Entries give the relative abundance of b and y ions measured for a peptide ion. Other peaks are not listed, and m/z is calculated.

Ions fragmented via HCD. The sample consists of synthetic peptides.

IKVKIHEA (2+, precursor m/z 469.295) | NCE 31
[219.098, 8] [y2]
[242.186, 19] [b2]
[341.255, 8] [b3]
[356.156, 52] [y3]
[412.753, 66] [y7^2]
[424.771, 8] [b7^2]
[469.241, 16] [y4]
[597.336, 31] [y5]
[696.404, 100] [y6]
[719.493, 9] [b6]
[824.499, 26] [y7]

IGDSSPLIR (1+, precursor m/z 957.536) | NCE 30
[175.119, 29] [y1]
[286.140, 2] [b3]
[288.203, 2] [y2]
[498.340, 10] [y4]
[557.257, 3] [b6]
[585.372, 4] [y5]
[670.341, 8] [b7]
[672.404, 100] [y6]
[783.425, 4] [b8]
[787.431, 5] [y7]

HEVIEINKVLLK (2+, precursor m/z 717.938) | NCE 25
[147.113, 15] [y1]
[260.197, 17] [y2]
[267.109, 100] [b2]
[366.177, 44] [b3]
[373.281, 19] [y3]
[472.349, 5] [y4]
[479.261, 25] [b4]
[482.267, 2] [b8^2]
[531.801, 10] [b9^2]
[584.887, 2] [y10^2]
[588.343, 22] [b10^2]
[600.444, 3] [y5]
[608.304, 18] [b5]
[644.885, 31] [b11^2]
[649.408, 31] [y11^2]
[714.487, 10] [y6]
[721.388, 16] [b6]
[827.571, 13] [y7]
[835.431, 10] [b7]
[956.614, 28] [y8]
[963.526, 6] [b8]
[1062.594, 9] [b9]
[1069.698, 42] [y9]
[1168.766, 72] [y10]
[1175.678, 15] [b10]
[1288.762, 9] [b11]
[1297.809, 19] [y11]

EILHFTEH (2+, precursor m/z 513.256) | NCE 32
[156.077, 100] [y1]
[243.134, 34] [b2]
[285.119, 9] [y2]
[335.651, 57] [y5^2]
[386.167, 19] [y3]
[392.193, 38] [y6^2]
[448.735, 5] [y7^2]
[493.277, 8] [b4]
[533.235, 48] [y4]
[640.345, 5] [b5]
[670.294, 46] [y5]
[741.393, 2] [b6]
[783.378, 27] [y6]
[870.436, 7] [b7]

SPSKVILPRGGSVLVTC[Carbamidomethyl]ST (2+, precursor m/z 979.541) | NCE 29
[185.092, 27] [b2]
[367.128, 23] [y3]
[400.219, 32] [b4]
[468.176, 23] [y4]
[499.287, 59] [b5]
[612.372, 50] [b6]
[696.422, 36] [b14^2]
[725.456, 45] [b7]
[745.956, 59] [b15^2]
[796.480, 27] [b16^2]
[876.495, 27] [b17^2]
[920.011, 14] [b18^2]
[1233.626, 100] [y12]
[1278.753, 14] [b13]
[1346.710, 73] [y13]
[1391.837, 36] [b14]
[1459.794, 64] [y14]
[1490.905, 59] [b15]
[1558.862, 36] [y15]

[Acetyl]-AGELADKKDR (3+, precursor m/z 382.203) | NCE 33
[171.076, 10] [b2]
[175.119, 97] [y1]
[273.672, 48] [y4^2]
[290.146, 29] [y2]
[300.119, 5] [b3]
[331.185, 37] [y5^2]
[366.704, 82] [y6^2]
[418.241, 67] [y3]
[423.246, 100] [y7^2]
[428.232, 4] [b8^2]
[487.767, 11] [y8^2]
[516.278, 85] [y9^2]
[546.336, 85] [y4]
[661.363, 75] [y5]
[732.400, 85] [y6]
[845.484, 27] [y7]

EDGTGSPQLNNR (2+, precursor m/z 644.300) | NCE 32
[175.119, 8] [y1]
[245.077, 3] [b2]
[289.162, 7] [y2]
[302.098, 7] [b3]
[371.204, 31] [y6^2]
[403.146, 3] [b4]
[403.205, 14] [y3]
[414.720, 5] [y7^2]
[516.289, 16] [y4]
[741.400, 100] [y6]
[828.432, 17] [y7]
[885.454, 40] [y8]
[986.501, 5] [y9]
[1043.523, 9] [y10]
[1158.550, 3] [y11]

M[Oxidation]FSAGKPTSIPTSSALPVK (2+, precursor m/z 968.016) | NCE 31
[147.113, 21] [y1]
[246.181, 3] [y2]
[295.111, 31] [b2]
[343.234, 84] [y3]
[382.143, 14] [b3]
[453.180, 2] [b4]
[456.318, 8] [y4]
[510.202, 10] [b5]
[614.387, 3] [y6]
[638.297, 14] [b6]
[713.419, 3] [y14^2]
[820.965, 7] [y17^2]
[845.429, 2] [b17^2]
[894.499, 2] [y18^2]
[899.520, 51] [y9]
[923.429, 2] [b9]
[1012.604, 3] [y10]
[1036.513, 21] [b10]
[1099.636, 3] [y11]
[1200.683, 2] [y12]
[1297.736, 100] [y13]
[1482.853, 8] [y15]
[1592.799, 7] [b16]

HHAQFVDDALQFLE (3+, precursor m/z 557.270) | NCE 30
[148.060, 39] [y1]
[237.614, 2] [b4^2]
[261.145, 23] [y2]
[275.125, 5] [b2]
[311.148, 5] [b5^2]
[360.682, 4] [b6^2]
[408.213, 4] [y3]
[418.196, 5] [b7^2]
[474.221, 11] [b4]
[475.709, 44] [b8^2]
[511.228, 100] [b9^2]
[567.770, 25] [b10^2]
[621.289, 18] [b5]
[631.799, 38] [b11^2]
[705.333, 17] [b12^2]
[720.358, 10] [b6]
[950.411, 7] [b8]
[1021.449, 31] [b9]
[1134.533, 15] [b10]
[1262.591, 7] [b11]

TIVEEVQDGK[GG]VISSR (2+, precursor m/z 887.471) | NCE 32
[175.119, 6] [y1]
[215.139, 64] [b2]
[262.151, 8] [y2]
[314.207, 19] [b3]
[349.183, 39] [y3]
[443.250, 15] [b4]
[462.267, 25] [y4]
[552.294, 2] [y9^2]
[561.336, 23] [y5]
[572.293, 14] [b5]
[601.828, 4] [y10^2]
[666.349, 2] [y11^2]
[671.361, 5] [b6]
[730.871, 4] [y12^2]
[780.405, 5] [y13^2]
[803.473, 6] [y6]
[860.495, 74] [y7]
[914.447, 2] [b8]
[975.522, 58] [y8]
[1103.580, 100] [y9]
[1202.649, 56] [y10]
[1213.606, 2] [b10]
[1331.691, 39] [y11]
[1460.734, 41] [y12]
[1559.802, 25] [y13]

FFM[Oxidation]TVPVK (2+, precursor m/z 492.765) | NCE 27
[147.113, 18] [y1]
[246.181, 4] [y2]
[295.144, 27] [b2]
[343.234, 73] [y3]
[345.696, 5] [y6^2]
[419.231, 39] [y7^2]
[442.180, 13] [b3]
[442.302, 8] [y4]
[543.227, 4] [b4]
[543.350, 35] [y5]
[642.296, 4] [b5]
[690.385, 100] [y6]
[739.348, 1] [b6]
[837.454, 26] [y7]

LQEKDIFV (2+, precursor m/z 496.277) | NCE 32
[118.086, 100] [y1]
[242.150, 65] [b2]
[265.155, 72] [y2]
[307.661, 6] [b5^2]
[364.203, 3] [b6^2]
[371.193, 16] [b3]
[499.287, 9] [b4]
[614.314, 90] [b5]
[621.361, 15] [y5]
[727.398, 81] [b6]
[750.403, 32] [y6]
[874.467, 22] [b7]
[878.462, 9] [y7]

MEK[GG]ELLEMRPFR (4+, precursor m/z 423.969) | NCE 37
[175.119, 41] [y1]
[210.124, 5] [y3^2]
[261.090, 11] [b2]
[353.694, 90] [y5^2]
[418.216, 58] [y6^2]
[419.240, 50] [y3]
[474.758, 100] [y7^2]
[531.300, 59] [y8^2]
[595.821, 59] [y9^2]

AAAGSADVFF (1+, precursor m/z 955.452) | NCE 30
[143.081, 9] [b2]
[214.119, 18] [b3]
[271.140, 20] [b4]
[313.155, 38] [y2]
[358.172, 37] [b5]
[429.209, 18] [b6]
[527.250, 19] [y4]
[544.236, 100] [b7]
[598.287, 19] [y5]
[643.305, 29] [b8]
[790.373, 5] [b9]